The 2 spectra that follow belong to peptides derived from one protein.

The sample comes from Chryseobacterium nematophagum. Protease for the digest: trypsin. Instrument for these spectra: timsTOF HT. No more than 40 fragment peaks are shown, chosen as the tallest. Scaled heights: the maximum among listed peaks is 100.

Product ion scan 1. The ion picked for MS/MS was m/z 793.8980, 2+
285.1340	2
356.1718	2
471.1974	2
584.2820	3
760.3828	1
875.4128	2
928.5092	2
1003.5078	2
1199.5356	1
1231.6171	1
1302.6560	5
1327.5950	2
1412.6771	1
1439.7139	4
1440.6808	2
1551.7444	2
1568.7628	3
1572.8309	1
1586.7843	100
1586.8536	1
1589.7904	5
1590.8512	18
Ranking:
1. FHADIKDQEDQIK, 99%
Explained peaks: 285.1340 (b2), 356.1718 (b3), 471.1974 (b4), 584.2820 (b5), 760.3828 (y6), 875.4128 (y7), 1003.5078 (y8), 1199.5356 (b10), 1231.6171 (y10), 1302.6560 (y11), 1327.5950 (b11), 1412.6771 (a12), 1439.7139 (y12), 1440.6808 (b12), 1586.7843 (parent)

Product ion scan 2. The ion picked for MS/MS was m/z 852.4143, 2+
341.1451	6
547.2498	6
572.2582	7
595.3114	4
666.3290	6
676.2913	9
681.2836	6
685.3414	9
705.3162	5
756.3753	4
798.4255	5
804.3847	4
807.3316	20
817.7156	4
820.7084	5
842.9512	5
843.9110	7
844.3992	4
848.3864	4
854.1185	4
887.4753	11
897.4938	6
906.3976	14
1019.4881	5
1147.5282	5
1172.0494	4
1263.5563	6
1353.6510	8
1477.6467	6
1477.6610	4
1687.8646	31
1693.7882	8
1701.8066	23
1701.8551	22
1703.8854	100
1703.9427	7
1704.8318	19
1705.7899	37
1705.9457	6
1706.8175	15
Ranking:
1. ILVDDELVMEENER, 99%
Explained peaks: 547.2498 (y4), 676.2913 (y5), 681.2836 (y11-17^2), 685.3414 (b6), 798.4255 (b7), 807.3316 (y6), 897.4938 (b8), 906.3976 (y7), 1019.4881 (y8), 1263.5563 (y10), 1477.6467 (y12)

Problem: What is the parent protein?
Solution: Zinc ribbon domain protein (D1631_13110, A0A3M7TI79).

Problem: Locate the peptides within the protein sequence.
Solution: FHADIKDQEDQIK (57-69), ILVDDELVMEENER (238-251).

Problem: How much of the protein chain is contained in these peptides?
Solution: The peptides include 27 of the 258 residues of the protein (10%).